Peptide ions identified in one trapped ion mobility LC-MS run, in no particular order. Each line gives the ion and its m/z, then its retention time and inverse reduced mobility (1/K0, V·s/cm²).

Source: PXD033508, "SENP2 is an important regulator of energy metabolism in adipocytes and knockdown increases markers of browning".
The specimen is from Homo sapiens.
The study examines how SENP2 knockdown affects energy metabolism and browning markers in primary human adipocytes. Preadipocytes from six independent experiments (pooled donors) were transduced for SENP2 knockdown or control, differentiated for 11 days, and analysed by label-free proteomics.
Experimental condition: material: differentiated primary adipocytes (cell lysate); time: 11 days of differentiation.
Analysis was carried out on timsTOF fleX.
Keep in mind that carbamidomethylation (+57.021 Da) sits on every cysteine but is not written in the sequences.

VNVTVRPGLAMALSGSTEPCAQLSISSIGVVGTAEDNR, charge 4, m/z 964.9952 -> 1/K0 1.109, RT 64.1 min
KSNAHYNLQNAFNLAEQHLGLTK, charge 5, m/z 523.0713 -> 1/K0 0.800, RT 51.6 min
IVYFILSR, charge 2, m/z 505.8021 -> 1/K0 0.837, RT 49.8 min
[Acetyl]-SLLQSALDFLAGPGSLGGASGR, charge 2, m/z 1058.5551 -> 1/K0 1.257, RT 81.9 min
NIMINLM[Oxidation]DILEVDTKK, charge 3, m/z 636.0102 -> 1/K0 0.844, RT 72.9 min
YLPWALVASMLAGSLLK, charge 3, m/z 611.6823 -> 1/K0 0.922, RT 81.6 min
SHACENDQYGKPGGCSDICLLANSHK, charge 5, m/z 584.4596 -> 1/K0 0.864, RT 16.9 min
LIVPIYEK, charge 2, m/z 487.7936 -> 1/K0 0.802, RT 33.3 min
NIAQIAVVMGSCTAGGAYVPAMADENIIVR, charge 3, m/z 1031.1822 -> 1/K0 1.055, RT 75.0 min
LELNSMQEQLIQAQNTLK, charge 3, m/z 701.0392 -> 1/K0 0.942, RT 56.1 min
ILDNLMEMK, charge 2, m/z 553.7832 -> 1/K0 0.863, RT 41.3 min
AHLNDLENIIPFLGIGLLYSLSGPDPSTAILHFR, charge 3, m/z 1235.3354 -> 1/K0 1.364, RT 80.8 min
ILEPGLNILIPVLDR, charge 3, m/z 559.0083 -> 1/K0 0.827, RT 79.5 min
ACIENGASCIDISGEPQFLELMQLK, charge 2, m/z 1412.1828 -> 1/K0 1.354, RT 78.2 min
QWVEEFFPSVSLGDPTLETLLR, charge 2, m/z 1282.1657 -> 1/K0 1.318, RT 80.1 min
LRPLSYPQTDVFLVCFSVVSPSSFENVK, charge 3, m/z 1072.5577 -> 1/K0 1.062, RT 78.1 min
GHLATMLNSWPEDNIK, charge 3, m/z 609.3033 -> 1/K0 0.814, RT 41.7 min
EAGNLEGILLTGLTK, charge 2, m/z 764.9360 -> 1/K0 1.014, RT 68.0 min
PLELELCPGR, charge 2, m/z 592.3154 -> 1/K0 0.882, RT 36.4 min
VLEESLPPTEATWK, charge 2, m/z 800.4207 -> 1/K0 1.012, RT 33.0 min
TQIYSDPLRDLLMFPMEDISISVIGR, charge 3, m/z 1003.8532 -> 1/K0 1.016, RT 80.4 min
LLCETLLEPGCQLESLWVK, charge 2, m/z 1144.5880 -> 1/K0 1.255, RT 78.8 min
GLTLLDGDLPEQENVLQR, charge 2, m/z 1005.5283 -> 1/K0 1.149, RT 55.5 min
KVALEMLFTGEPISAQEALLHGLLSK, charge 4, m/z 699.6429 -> 1/K0 0.946, RT 78.9 min
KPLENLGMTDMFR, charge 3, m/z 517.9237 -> 1/K0 0.750, RT 41.2 min
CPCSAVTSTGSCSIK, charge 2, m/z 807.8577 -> 1/K0 0.999, RT 7.3 min